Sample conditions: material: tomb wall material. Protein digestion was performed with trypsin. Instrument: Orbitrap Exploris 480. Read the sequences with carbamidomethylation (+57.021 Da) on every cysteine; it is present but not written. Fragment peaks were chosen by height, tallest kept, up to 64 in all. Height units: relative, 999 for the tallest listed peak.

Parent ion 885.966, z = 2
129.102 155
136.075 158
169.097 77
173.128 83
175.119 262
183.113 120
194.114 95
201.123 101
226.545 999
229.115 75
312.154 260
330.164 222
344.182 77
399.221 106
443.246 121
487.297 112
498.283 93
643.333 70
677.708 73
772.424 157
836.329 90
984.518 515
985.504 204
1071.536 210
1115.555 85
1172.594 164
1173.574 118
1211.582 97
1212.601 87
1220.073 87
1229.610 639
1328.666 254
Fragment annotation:
ion	m/z
y1	175.119
y4	487.297
y9	984.518
y10	1071.536
y11	1172.594
y12	1229.610
y13	1328.666
b2	201.123
b3	330.164
b4	443.246
y12-H2O	1211.582
y12-NH3	1212.601
b2-H2O	183.113
b3-H2O	312.154
a2	173.128
int EIVG	399.221
Proposed peptide: ISEIVGTSPEGVDQAIR (confident, 99%)
Mods: none
Chemical formula: C75H127N21O28
Theoretical neutral mass: 1769.9159 Da
Explained intensity: 56%
Cleavages seen: 9 of 16
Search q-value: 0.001
Observed mass: 1769.917 Da
Order not shown by the fragments: I1-S2, P9-D13, Q14-I16